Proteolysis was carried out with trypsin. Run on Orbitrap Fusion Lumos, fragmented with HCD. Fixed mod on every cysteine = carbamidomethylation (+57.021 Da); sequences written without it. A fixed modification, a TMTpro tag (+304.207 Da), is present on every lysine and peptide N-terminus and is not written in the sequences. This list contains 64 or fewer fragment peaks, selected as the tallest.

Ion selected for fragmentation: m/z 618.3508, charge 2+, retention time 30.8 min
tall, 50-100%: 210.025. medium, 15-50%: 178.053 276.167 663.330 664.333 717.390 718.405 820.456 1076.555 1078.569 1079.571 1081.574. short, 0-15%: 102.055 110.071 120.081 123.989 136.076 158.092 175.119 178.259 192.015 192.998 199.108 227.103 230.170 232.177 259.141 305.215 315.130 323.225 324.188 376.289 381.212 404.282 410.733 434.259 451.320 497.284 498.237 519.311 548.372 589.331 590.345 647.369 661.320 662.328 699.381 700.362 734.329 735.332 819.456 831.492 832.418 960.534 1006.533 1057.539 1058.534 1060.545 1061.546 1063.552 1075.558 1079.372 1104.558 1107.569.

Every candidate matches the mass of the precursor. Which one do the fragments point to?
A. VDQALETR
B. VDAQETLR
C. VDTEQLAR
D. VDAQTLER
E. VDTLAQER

Candidate A. Matches (b and y ions) = 11 for A, 7 for B, 5 for C, 8 for D and 5 for E.

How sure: 0.99
Fragment ions: 102.055 (imm E) | 158.092 (y1-NH3) | 175.119 (y1) | 259.141 (y2-NH3) | 276.167 (y2) | 305.215 (tag ion) | 315.130 (internal-DQA) | 376.289 (a1) | 404.282 (b1) | 519.311 (b2) | 589.331 (y5) | 647.369 (b3) | 699.381 (y6-H2O) | 700.362 (y6-NH3) | 717.390 (y6) | 718.405 (b4) | 831.492 (b5) | 832.418 (y7) | 960.534 (b6)